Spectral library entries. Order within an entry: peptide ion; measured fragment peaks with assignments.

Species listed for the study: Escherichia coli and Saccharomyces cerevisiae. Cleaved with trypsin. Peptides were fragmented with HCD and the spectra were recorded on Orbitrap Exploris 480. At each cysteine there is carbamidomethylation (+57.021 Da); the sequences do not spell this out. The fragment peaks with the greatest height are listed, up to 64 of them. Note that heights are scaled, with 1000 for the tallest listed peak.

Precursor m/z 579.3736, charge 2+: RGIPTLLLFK
120.081 | 1000 "imm(F)"
129.102 | 187 "y1-H2O"
129.113 | 19 "a1"
130.086 | 128 "y1-NH3"
147.113 | 281 "y1"
187.108 | 33
199.180 | 43
207.113 | 53
215.103 | 18
217.082 | 29
223.155 | 45
233.165 | 21
235.106 | 19
251.150 | 121
260.197 | 100
263.103 | 48
276.170 | 29 "y2-H2O"
279.145 | 28
294.181 | 202 "y2"
310.698 | 23 "b6-H2O++"
314.099 | 36
316.106 | 18
316.147 | 28
332.109 | 109
359.265 | 38
364.234 | 184
376.248 | 23 "b7++"
376.747 | 23
403.183 | 28
407.267 | 52 "y3"
431.179 | 36
467.222 | 35
474.288 | 18
477.318 | 36
478.322 | 47
507.304 | 17 "b5-H2O"
525.313 | 33 "b5"
575.339 | 43
576.344 | 53
582.256 | 27
583.260 | 36
638.399 | 188 "b6"
651.275 | 21
674.360 | 20
690.370 | 90
691.372 | 130
693.386 | 58
723.482 | 61
724.494 | 28
751.483 | 248 "b7"
783.369 | 26
808.427 | 34
809.426 | 40
836.572 | 127 "a8"
837.587 | 69
838.430 | 28
839.439 | 33
864.569 | 232 "b8"
877.440 | 38
878.441 | 50
895.453 | 40
897.455 | 39
983.650 | 65
1011.634 | 58 "b9"
Estimated probability: 0.98

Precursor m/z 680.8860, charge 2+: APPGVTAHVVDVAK
120.081 | 178
129.102 | 238 "y1-H2O"
130.086 | 83 "y1-NH3"
136.076 | 180
141.102 | 1000 "a2"
141.115 | 81
147.113 | 193 "y1"
159.091 | 263
169.097 | 487 "b2"
171.149 | 114 "VV-CO internal"
173.128 | 103
175.119 | 86
185.164 | 102
199.108 | 71
199.144 | 161 "VV internal"
199.181 | 134
201.123 | 112 "y2-NH3"
210.025 | 197
215.139 | 126
218.151 | 133 "y2"
227.175 | 66
227.392 | 60
228.134 | 91
235.118 | 106
243.134 | 92
254.148 | 61 "PGV internal"
317.217 | 116 "y3"
327.166 | 56
338.170 | 80
372.178 | 74
487.260 | 141
531.309 | 58 "y5"
563.296 | 105 "PGVTAH internal"
590.315 | 59
596.833 | 210 "y12++"
630.387 | 61 "y6"
630.770 | 73
645.364 | 902 "y13++"
662.358 | 128
671.348 | 175
741.372 | 65
761.438 | 79
767.442 | 68 "y7"
773.424 | 55
832.402 | 57
833.411 | 62
838.478 | 68 "y8"
874.466 | 104
876.460 | 153
939.520 | 138 "y9"
949.018 | 81
973.496 | 74
975.520 | 120
976.545 | 69
1044.556 | 57 "b11"
1046.563 | 125
1061.543 | 75
1085.530 | 57
1095.614 | 116 "y11"
1117.592 | 82
1135.544 | 80
1143.614 | 82 "b12"
1192.670 | 943 "y12"
1221.652 | 82
Estimated probability: 0.99

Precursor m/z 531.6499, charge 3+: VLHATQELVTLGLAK
120.081 | 276
129.103 | 91 "y1-H2O"
130.086 | 91 "y1-NH3"
136.076 | 188
143.118 | 1000
147.113 | 147 "y1"
159.092 | 62
166.086 | 211
171.113 | 440
171.150 | 78
173.129 | 99
175.120 | 71
183.114 | 59
185.129 | 65
185.165 | 84 "a2"
187.144 | 89
199.180 | 61
201.123 | 206 "y2-NH3"
207.113 | 146
215.139 | 97
218.150 | 129 "y2"
227.390 | 67
229.119 | 87
235.106 | 146
251.149 | 48
253.119 | 46
272.163 | 94 "TLG internal"
331.238 | 55 "y3"
350.221 | 67 "b3"
364.235 | 111
381.693 | 59 "b7-NH3++"
388.255 | 214 "y4"
390.206 | 55 "b7++"
421.254 | 59 "b4"
425.245 | 75
432.703 | 66
446.273 | 79
482.236 | 60
501.342 | 149 "y5"
522.320 | 57
560.317 | 60
567.252 | 48
602.388 | 417 "y6"
632.246 | 55
635.296 | 47
644.377 | 91
650.359 | 115 "b6"
691.363 | 113
701.460 | 315 "y7"
702.452 | 103
715.406 | 191 "b14-NH3++"
716.426 | 52
762.401 | 239
763.393 | 70
779.406 | 383 "b7"
808.407 | 68
814.532 | 52 "y8"
828.491 | 180
832.405 | 88
862.437 | 72
864.411 | 100
873.434 | 83
891.442 | 411
899.527 | 50
Estimated probability: 0.99

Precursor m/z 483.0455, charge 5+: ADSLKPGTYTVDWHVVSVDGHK
120.081 | 287
129.102 | 388 "y1-H2O"
130.087 | 41 "y1-NH3"
136.076 | 562 "imm(Y)"
141.066 | 406
147.113 | 46 "y1"
159.077 | 220 "a2"
159.092 | 75 "imm(W)"
173.128 | 293
175.072 | 72
175.119 | 34
187.072 | 242 "b2"
195.087 | 48
201.124 | 68
203.118 | 424
203.141 | 36
237.128 | 58
251.121 | 579
256.129 | 45 "PGT internal"
279.116 | 193
284.170 | 56 "y2"
310.115 | 31 "DGH internal"
316.148 | 44 "DSL internal"
324.145 | 67
341.193 | 135 "y3"
384.225 | 70 "KPGT internal"
401.288 | 54
438.211 | 30 "y4-H2O"
439.171 | 85 "DWH internal"
456.220 | 114 "y4"
457.230 | 28
489.261 | 143 "y9++"
510.245 | 28
530.330 | 53
538.241 | 69 "VDWH internal"
555.287 | 32 "y5"
566.329 | 30
573.302 | 30 "y10-H2O++"
573.791 | 33 "y10-NH3++"
582.298 | 104 "y10++"
584.343 | 50
617.361 | 240
631.310 | 46 "y11-NH3++"
637.312 | 66
639.814 | 150 "y11++"
642.317 | 152 "y6"
676.008 | 40
681.348 | 40
682.360 | 28
688.398 | 1000
689.852 | 105
699.364 | 30
723.379 | 42 "y7-H2O"
730.867 | 38 "y13-H2O++"
734.348 | 41
738.351 | 30
739.869 | 138 "y13++"
741.388 | 251 "y7"
819.438 | 207
822.436 | 46 "y8-H2O"
840.456 | 179 "y8"
862.423 | 36
949.968 | 35
977.517 | 55 "y9"
Estimated probability: 0.99